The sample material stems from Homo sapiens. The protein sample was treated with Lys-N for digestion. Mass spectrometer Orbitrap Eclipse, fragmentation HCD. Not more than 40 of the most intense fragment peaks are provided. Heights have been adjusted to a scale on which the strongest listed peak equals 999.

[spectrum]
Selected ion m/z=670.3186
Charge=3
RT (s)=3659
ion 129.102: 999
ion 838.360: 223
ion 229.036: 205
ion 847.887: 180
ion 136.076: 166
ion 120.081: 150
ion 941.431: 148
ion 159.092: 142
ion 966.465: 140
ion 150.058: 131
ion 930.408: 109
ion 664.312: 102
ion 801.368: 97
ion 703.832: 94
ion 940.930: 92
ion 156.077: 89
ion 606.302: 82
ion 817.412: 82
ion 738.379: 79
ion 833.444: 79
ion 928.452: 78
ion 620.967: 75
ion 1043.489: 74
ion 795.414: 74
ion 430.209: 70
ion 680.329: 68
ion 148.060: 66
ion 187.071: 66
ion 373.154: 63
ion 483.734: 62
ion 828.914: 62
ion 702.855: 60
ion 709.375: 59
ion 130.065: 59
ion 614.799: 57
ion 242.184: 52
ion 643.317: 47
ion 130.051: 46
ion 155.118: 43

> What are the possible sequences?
{"KWDAWNELKGTSKEDAM": "99%"}

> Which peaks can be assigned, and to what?
y1 (150.058), Imm-W (159.092), b3 (430.209), y9^2 (483.734), p-H2O^3 (664.312), b6 (801.368), y8 (838.360), y15^2 (847.887), b7 (930.408), y16^2 (940.930), y16^2 13C (941.431), y9 (966.465), b8 (1043.489)

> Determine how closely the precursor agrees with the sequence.
The theoretical m/z is 670.3193, which gives an error of -1.0 ppm.

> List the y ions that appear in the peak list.
y1, y8, y9, y15 and y16.

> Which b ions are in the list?
b3, b6, b7 and b8.

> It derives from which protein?
Acyl-CoA-binding protein (DBI, P07108), residues 55 to 71.